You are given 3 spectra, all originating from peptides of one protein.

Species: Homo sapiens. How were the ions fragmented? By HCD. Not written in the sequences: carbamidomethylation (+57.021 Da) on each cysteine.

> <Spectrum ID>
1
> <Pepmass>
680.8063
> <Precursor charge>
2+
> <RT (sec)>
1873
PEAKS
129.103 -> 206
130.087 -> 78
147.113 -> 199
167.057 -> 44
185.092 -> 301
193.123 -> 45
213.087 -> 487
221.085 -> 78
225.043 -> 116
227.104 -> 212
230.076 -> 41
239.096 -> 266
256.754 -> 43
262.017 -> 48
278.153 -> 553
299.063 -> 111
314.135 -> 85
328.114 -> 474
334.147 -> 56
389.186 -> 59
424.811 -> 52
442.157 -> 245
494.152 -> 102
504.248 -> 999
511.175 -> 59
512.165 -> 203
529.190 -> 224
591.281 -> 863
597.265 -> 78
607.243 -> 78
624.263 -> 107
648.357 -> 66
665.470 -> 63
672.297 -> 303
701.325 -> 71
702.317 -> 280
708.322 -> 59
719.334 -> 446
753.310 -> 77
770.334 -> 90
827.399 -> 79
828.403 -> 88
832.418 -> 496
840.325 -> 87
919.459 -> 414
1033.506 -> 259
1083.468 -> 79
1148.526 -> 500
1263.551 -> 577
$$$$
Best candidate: PDDNSLQSPEMK
Confidence: very high
Alternatives: none in contention
Peak labels:
129.103  y(1)-H2O
130.087  y(1)-NH3
147.113  y(1)
185.092  a(2)
213.087  b(2)
227.104  int PE
230.076  int DN
278.153  y(2)
314.135  int SPE
328.114  b(3)
389.186  y(3)-H2O
442.157  b(4)
504.248  y(4)
511.175  b(5)-H2O
512.165  b(5)-NH3
529.190  b(5)
591.281  y(5)
624.263  b(6)-H2O
672.297  parent-NH3(2+)
701.325  y(6)-H2O
702.317  y(6)-NH3
719.334  y(6)
753.310  b(7)-NH3
770.334  b(7)
832.418  y(7)
840.325  b(8)-NH3
919.459  y(8)
1033.506  y(9)
1083.468  b(10)
1148.526  y(10)
1263.551  y(11)

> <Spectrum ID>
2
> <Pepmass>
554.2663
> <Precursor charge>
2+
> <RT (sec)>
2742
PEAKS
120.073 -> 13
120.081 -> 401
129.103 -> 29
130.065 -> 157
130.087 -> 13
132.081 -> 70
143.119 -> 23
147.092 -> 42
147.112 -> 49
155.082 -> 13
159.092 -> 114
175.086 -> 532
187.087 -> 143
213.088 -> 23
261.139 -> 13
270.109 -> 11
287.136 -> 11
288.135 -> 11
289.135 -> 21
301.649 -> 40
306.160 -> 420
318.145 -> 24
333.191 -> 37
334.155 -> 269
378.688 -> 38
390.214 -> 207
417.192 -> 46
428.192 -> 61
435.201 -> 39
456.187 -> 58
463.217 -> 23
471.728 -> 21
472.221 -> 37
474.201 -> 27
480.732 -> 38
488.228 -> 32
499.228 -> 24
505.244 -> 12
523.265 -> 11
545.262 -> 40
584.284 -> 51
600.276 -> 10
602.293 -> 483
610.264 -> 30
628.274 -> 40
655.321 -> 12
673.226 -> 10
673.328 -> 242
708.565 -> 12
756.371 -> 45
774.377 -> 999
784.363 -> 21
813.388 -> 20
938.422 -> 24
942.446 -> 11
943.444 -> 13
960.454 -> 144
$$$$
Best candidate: FWTAPDGWK
Confidence: very high
Alternatives: none in contention
Peak labels:
120.081  F immonium
129.103  y(1)-H2O
130.087  y(1)-NH3
147.112  y(1)
159.092  W immonium
213.088  int PD
270.109  int PDG
288.135  int WT
301.649  y(5)(2+)
306.160  a(2)
333.191  y(2)
334.155  b(2)
378.688  y(7)-H2O(2+)
390.214  y(3)
417.192  b(3)-H2O
435.201  b(3)
456.187  int PDGW
471.728  y(8)-H2O(2+)
472.221  y(8)-NH3(2+)
480.732  y(8)(2+)
488.228  b(4)-H2O
505.244  y(4)
545.262  parent-H2O(2+)
584.284  y(5)-H2O
602.293  y(5)
655.321  y(6)-H2O
673.328  y(6)
756.371  y(7)-H2O
774.377  y(7)
942.446  y(8)-H2O
943.444  y(8)-H2O iso1
960.454  y(8)

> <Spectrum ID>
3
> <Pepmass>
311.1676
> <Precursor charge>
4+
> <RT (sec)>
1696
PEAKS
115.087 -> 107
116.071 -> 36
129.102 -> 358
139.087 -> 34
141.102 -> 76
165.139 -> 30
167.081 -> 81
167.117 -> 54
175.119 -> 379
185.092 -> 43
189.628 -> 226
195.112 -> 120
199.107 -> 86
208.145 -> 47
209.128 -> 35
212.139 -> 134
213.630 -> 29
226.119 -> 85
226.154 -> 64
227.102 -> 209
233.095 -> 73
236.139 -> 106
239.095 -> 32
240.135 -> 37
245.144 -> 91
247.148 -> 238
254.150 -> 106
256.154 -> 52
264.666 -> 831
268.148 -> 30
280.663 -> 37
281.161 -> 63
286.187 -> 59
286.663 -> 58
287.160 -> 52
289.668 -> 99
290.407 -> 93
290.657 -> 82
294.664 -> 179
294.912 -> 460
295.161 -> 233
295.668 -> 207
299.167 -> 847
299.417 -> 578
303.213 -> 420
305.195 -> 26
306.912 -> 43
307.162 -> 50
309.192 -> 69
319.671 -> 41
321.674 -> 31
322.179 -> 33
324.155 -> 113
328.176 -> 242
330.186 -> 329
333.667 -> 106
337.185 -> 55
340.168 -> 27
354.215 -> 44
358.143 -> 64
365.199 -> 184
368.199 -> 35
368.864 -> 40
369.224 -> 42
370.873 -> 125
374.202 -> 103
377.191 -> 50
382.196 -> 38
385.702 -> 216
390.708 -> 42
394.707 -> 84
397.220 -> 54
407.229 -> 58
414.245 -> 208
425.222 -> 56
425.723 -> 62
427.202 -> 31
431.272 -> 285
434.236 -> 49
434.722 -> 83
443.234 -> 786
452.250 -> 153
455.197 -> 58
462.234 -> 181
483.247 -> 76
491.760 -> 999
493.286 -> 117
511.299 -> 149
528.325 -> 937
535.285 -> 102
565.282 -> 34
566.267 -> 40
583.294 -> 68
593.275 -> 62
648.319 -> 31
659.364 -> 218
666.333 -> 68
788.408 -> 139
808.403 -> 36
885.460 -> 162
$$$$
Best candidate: MKPPEMPQKR
Confidence: very high
Alternatives: none in contention
Peak labels:
167.117  int PP-CO
175.119  y(1)
195.112  int PP
199.107  int PE-CO
226.119  int PQ
226.154  int KP
227.102  int PE
256.154  y(4)-NH3(2+)
264.666  y(4)(2+)
286.187  y(2)-NH3
303.213  y(2)
306.912  parent-NH3(4+)
307.162  parent-NH3(4+) iso1
321.674  y(5)-NH3(2+)
324.155  int PPE
328.176  y(8)(3+)
330.186  y(5)(2+)
340.168  b(3)-NH3
354.215  int PQK
358.143  int PEM
370.873  y(9)(3+)
385.702  y(6)-H2O(2+)
394.707  y(6)(2+)
414.245  y(3)-NH3
431.272  y(3)
434.722  y(7)-NH3(2+)
443.234  y(7)(2+)
452.250  int KPPE
455.197  int PPEM
483.247  y(8)-NH3(2+)
491.760  y(8)(2+)
511.299  y(4)-NH3
528.325  y(4)
565.282  b(5)-H2O
566.267  b(5)-NH3
583.294  b(5)
659.364  y(5)
788.408  y(6)
885.460  y(7)

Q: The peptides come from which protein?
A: Forkhead box protein R2 (FOXR2, Q6PJQ5).

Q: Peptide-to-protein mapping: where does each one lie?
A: MKPPEMPQKR (54-63), PDDNSLQSPEMK (162-173), FWTAPDGWK (229-237).

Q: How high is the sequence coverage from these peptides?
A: Together they cover 31 out of 311 residues (10%).